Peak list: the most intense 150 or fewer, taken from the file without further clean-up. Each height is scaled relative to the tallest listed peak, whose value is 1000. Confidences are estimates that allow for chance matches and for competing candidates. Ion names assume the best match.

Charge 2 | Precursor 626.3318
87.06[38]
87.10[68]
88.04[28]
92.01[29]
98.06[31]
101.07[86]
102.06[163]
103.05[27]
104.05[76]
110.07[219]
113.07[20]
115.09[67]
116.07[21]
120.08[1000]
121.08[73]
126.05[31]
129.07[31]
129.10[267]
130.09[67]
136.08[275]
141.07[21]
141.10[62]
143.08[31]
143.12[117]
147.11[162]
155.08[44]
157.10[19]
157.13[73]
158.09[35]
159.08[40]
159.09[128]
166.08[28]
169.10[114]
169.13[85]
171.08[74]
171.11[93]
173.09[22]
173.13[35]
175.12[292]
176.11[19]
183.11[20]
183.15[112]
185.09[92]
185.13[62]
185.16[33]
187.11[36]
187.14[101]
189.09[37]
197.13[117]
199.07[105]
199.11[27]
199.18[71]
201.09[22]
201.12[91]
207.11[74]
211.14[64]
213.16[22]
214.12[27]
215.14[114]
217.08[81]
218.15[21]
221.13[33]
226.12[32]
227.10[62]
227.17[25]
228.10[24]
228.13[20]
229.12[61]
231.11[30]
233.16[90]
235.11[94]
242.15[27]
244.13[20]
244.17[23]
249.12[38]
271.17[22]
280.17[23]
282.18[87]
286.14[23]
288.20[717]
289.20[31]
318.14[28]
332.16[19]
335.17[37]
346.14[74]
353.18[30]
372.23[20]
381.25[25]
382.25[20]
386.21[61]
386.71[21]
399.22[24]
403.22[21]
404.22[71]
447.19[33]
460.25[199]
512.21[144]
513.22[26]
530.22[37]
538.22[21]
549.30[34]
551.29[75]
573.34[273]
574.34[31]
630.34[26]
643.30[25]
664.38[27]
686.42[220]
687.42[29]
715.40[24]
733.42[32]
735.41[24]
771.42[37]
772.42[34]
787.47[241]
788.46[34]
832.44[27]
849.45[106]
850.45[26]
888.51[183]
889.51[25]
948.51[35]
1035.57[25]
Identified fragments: y(1) +R at 175.12 | y(2) +L at 288.20 | y(4) +GD at 460.25 | y(5) +L at 573.34 | y(6) +L at 686.42 | y(7) +T at 787.47 | y(8) +T at 888.51 | y(9) +F at 1035.57 | b(2) +ES at 217.08 | y(1)-NH3 at 158.09 | y(2)-NH3 at 271.17 | b(2)-H2O at 199.07 | b(3)-H2O at 346.14 | b(4)-H2O at 447.19 | a(1) at 102.06 | a(2) at 189.09 | internal LG-CO at 143.12 | internal LG at 171.11 | internal TL-CO at 187.14 | internal TL-H2O at 197.13 | internal LL-CO at 199.18 | internal DL-CO at 201.12 | internal SF-CO at 207.11 | internal TL at 215.14 | internal FT-CO at 221.13 | internal LL at 227.17 | internal DL at 229.12 | internal FT-H2O at 231.11 | internal SF at 235.11 | internal FT at 249.12 | internal LLGD at 399.22 | imm. D at 88.04 | imm. F at 120.08 | imm. F+i at 121.08 | y(2)+i at 289.20 | y(5)+i at 574.34 | y(6)+i at 687.42
Proposed sequence: ESFTTLLGDLR 0.99
Calculated monoisotopic mass: 1250.6507 Da | Explained intensity: 53% | Bond coverage: 8 of 10 | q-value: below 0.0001 | Source protein: cGMP-dependent protein kinase (PANT1444_LOCUS9775, A0A7S0EK06) | Position in protein: 26-36 | Neutral mass: 1250.649 Da

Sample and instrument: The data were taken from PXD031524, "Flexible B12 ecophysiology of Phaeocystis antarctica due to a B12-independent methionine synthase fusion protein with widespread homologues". The analysed material came from Phaeocystis antarctica. Protease for the digest: trypsin. Acquired on Q Exactive.